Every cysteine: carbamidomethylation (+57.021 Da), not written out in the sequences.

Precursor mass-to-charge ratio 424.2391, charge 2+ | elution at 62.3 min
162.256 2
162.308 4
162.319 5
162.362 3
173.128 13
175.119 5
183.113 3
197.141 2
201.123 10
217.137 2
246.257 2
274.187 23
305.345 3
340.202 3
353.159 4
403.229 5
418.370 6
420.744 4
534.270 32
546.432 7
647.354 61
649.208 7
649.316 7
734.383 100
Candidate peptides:
1) LSLMEVR (0.99)
Modified residues: none; Theoretical neutral mass: 846.4633 Da; Precursor mass error: +0.4 ppm; Share of listed intensity explained: 80%; Backbone bonds with an ion: 6 of 6; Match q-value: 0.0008; Measured neutral mass: 846.464 Da; Residues whose order the peaks leave open: none
Peak labels: 173.128 -> a2, 175.119 -> y1, 183.113 -> b2-18, 201.123 -> b2, 274.187 -> y2, 403.229 -> y3, 534.270 -> y4, 647.354 -> y5, 734.383 -> y6

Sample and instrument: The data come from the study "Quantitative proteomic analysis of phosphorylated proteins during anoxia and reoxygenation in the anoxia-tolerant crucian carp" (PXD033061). Taxonomy: Carassius carassius. Sample details: material: brain; extract: phosphopeptides (TiO2 enrichment). Protease used: trypsin. Mass spectrometer used: Q Exactive.